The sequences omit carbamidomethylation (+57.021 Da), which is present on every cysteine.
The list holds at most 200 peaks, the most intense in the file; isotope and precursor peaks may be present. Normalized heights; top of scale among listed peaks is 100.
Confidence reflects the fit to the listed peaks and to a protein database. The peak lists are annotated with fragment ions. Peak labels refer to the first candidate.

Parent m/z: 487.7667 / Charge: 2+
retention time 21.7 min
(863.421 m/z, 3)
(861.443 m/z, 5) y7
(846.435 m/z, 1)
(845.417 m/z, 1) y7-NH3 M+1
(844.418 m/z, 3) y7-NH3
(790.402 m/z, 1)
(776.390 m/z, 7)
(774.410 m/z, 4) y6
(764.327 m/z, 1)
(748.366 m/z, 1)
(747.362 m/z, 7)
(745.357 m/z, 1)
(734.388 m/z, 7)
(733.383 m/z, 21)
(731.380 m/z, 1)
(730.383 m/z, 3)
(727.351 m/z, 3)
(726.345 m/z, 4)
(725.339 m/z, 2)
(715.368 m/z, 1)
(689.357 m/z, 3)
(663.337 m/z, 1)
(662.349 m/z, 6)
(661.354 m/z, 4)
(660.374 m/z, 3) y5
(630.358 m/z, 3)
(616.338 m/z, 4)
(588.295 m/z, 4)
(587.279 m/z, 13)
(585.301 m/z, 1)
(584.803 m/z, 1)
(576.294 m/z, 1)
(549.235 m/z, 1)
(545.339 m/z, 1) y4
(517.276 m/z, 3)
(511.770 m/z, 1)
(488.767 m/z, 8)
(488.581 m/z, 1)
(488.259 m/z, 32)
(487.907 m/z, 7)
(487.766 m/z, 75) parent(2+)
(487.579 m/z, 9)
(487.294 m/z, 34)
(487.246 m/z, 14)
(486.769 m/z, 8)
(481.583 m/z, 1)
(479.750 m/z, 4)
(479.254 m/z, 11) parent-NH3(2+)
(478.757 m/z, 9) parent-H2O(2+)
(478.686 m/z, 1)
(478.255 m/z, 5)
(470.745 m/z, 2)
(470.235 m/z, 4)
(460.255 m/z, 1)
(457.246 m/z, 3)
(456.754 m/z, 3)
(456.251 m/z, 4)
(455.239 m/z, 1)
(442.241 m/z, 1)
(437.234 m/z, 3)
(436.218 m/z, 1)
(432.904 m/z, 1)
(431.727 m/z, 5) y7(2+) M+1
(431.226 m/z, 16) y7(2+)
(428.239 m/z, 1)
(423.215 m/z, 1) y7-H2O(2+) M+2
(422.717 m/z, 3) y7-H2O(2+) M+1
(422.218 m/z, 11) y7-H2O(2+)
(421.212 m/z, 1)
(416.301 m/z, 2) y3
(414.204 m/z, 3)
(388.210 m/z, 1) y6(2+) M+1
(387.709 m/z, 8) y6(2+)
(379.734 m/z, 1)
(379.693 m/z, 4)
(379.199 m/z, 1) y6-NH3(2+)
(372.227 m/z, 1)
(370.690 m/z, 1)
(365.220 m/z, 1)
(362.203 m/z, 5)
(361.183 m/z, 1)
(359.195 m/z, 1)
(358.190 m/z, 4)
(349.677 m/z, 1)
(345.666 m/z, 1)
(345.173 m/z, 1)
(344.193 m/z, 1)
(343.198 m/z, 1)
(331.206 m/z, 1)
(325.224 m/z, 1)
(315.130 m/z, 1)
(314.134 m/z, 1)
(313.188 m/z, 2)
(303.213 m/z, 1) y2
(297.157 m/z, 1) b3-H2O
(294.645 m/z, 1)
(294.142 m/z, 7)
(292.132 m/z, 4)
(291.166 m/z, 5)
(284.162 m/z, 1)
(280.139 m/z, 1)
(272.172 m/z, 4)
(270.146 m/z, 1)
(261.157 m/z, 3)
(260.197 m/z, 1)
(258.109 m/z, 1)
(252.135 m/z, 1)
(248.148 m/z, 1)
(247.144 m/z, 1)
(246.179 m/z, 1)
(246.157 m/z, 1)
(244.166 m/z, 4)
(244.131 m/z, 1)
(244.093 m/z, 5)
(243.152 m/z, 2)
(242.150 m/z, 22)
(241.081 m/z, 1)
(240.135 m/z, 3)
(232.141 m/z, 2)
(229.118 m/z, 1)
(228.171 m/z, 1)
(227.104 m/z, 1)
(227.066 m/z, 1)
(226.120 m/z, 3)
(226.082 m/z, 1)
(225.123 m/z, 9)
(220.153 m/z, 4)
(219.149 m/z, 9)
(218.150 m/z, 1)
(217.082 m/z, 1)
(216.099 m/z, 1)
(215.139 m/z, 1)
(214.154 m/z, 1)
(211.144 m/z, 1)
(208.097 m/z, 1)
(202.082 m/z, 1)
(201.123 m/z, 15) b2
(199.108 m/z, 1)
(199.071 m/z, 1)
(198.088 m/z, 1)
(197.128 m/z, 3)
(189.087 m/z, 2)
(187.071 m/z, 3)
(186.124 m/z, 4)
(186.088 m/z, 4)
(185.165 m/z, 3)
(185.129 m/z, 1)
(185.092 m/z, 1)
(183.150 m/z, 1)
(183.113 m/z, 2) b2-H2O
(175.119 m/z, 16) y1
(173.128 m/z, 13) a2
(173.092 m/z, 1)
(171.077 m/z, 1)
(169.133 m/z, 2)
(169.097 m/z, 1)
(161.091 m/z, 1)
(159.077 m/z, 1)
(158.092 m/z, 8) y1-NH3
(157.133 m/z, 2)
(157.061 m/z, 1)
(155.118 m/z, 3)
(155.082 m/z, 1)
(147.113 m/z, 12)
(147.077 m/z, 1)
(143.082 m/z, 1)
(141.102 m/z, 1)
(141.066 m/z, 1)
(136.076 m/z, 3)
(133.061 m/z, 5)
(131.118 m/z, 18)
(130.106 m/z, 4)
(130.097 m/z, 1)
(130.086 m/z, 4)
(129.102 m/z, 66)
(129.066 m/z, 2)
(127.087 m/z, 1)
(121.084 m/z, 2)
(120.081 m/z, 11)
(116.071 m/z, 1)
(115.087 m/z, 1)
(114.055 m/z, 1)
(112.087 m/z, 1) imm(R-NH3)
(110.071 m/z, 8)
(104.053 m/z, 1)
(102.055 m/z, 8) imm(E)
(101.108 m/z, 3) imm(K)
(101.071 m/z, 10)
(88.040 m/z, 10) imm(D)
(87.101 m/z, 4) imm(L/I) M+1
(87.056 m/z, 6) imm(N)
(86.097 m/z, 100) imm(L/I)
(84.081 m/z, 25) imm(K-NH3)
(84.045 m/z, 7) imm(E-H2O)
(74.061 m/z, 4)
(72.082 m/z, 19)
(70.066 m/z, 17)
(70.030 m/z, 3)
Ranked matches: {"LSNDEIKR": "probable", "LQASNVTNK": "unlikely"}
The fragments do not clearly separate these candidates.
Formula: C40H71N13O15 | Share of listed intensity explained: 37% | Bond coverage: 7 of 7 | Protein: Disheveled-associated activator of morphogenesis 1 (DAAM1, Q9Y4D1) | Position in protein: 705-712 | Organism: Homo sapiens | Precursor neutral mass: 973.519 Da | Order not fixed by the main ion series: none

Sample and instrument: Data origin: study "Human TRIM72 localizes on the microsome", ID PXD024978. Species of origin: Homo sapiens. Recorded for this sample: strain: HEK293T; material: TRIM72-bound microvesicle fraction (size exclusion chromatography); genotype: overexpression of 2xStrep-tagged human TRIM72; time: 48 h after transfection; extract: streptactin affinity purification and size exclusion fraction, FASP digest. The protease here was trypsin. Fragment spectra were generated by HCD and measured on Q Exactive.